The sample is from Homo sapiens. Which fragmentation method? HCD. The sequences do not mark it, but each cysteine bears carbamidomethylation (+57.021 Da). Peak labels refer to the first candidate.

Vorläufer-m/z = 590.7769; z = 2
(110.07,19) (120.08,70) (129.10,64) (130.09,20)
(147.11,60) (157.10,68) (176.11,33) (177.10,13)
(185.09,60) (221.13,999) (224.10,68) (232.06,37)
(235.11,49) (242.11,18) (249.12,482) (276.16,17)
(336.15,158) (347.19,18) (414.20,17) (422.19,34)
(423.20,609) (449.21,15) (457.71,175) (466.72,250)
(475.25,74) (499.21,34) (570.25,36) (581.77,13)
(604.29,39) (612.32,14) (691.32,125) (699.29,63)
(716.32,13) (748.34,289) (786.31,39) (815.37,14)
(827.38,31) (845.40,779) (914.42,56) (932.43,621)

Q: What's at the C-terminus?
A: Lysine (K)

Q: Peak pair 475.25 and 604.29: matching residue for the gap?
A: The spacing of 129.04 matches glutamate (E), whose residue mass is 129.04.

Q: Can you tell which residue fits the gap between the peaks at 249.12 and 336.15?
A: The interval measures 87.03 and matches serine (S), residue mass 87.03.

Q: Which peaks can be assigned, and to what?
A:
a2: 221.13
y8: 845.40
y9: 932.43
y8^2: 423.20
b2: 249.12
y7: 748.34
y9^2: 466.72
y9-H2O^2: 457.71
b3: 336.15
y6: 691.32
y4: 475.25
imm. F: 120.08
internal-SP-CO: 157.10
internal-SPG-H2O: 224.10
y1-H2O: 129.10
internal-SP: 185.09
y1: 147.11
y9-H2O: 914.42
internal-FS: 235.11
y5: 604.29
internal-PGSEQA: 570.25
internal-PGSEQ: 499.21
y8-H2O: 827.38
y1-NH3: 130.09
y3: 347.19
internal-SPG: 242.11
y8-H2O^2: 414.20
y2: 276.16
prec-H2O^2: 581.77

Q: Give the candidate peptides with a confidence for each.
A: TFSPGSEQAEK, probability 0.99

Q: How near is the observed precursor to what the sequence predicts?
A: Error in ppm: -1.3 (calculated m/z 590.7777).

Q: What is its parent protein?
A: Zinc finger C3HC-type protein 1 (ZC3HC1, Q86WB0), residues 333 to 343.

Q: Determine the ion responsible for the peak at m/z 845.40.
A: Peak m/z 845.40 -> y8: the last 8 residues (PGSEQAEK), charge 1+.